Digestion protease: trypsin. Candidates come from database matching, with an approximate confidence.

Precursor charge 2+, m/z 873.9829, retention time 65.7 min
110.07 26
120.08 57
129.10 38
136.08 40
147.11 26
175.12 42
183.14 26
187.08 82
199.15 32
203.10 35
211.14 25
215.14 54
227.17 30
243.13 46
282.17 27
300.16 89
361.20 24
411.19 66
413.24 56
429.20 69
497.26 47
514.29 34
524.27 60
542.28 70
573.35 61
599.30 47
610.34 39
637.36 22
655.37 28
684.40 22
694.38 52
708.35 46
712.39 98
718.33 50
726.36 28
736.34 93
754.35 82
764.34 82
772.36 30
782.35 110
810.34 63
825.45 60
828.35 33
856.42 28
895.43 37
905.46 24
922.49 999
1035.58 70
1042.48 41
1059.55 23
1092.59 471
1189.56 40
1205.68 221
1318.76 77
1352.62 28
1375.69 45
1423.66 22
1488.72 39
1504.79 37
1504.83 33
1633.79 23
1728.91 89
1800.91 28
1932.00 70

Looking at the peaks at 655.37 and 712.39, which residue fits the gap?
The distance between the peaks is 57.02, which fits the residue mass of glycine (G), 57.02.

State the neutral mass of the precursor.
In daltons, 1745.951, from (m/z − 1.00728) × 2.

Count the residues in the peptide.
The peptide is 15 residues long.

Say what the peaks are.
175.12: y1; 361.20: y2; 573.35: y4; 922.49: y7; 1035.58: y8; 1092.59: y9; 1205.68: y10; 1318.76: y11; 1504.83: y13; 243.13: b2; 300.16: b3; 429.20: b4; 542.28: b5; 655.37: b6; 712.39: b7; 905.46: y7-17; 411.19: b4-18; 524.27: b5-18; 637.36: b6-18; 694.38: b7-18; 215.14: a2; 684.40: a7; 413.24: int(LGEL); 110.07: imm(H)

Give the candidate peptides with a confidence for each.
ELGELLGIPHDLVWR (0.99)
Probable co-eluting peptide: IPLAYFFYTTPEER [z=2] - 211.14: b2; 1042.48: y8; 1189.56: y9; 1352.62: y10; 1423.66: y11; 1633.79: y13